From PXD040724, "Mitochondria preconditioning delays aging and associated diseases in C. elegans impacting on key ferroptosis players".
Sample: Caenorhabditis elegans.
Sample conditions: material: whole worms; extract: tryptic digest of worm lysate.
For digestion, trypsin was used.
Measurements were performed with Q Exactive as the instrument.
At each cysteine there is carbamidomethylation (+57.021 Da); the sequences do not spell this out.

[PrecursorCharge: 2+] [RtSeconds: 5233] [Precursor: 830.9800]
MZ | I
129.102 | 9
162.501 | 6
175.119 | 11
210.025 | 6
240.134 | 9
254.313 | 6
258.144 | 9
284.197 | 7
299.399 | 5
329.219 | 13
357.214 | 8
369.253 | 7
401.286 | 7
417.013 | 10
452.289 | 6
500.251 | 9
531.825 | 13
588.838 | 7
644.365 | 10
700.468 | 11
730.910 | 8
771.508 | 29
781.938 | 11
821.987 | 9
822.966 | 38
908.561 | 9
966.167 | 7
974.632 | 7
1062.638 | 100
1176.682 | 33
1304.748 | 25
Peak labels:
- y1+, 175.119
- y3+, 401.286
- y6+, 700.468
- y7+, 771.508
- y8+, 908.561
- y10+, 1062.638
- y10++, 531.825
- y11+, 1176.682
- y11++, 588.838
- y12+, 1304.748
- y14++, 730.910
- b3+, 258.144
- b4+, 357.214
- y12-NH3++, 644.365
- b3-H2O+, 240.134
- a4+, 329.219
Sequences that fit:
  VTGVQNPGHAVSILLR | 0.99
Modifications: none; Elemental formula: C73H125N23O21; Theoretical neutral mass: 1659.9420 Da; Mass error: +2.1 ppm; Matched intensity: 68%; Protein's organism: Caenorhabditis elegans; Observed mass: 1659.945 Da; Order not shown by the fragments: V1-T2, P7-G8, V11-I13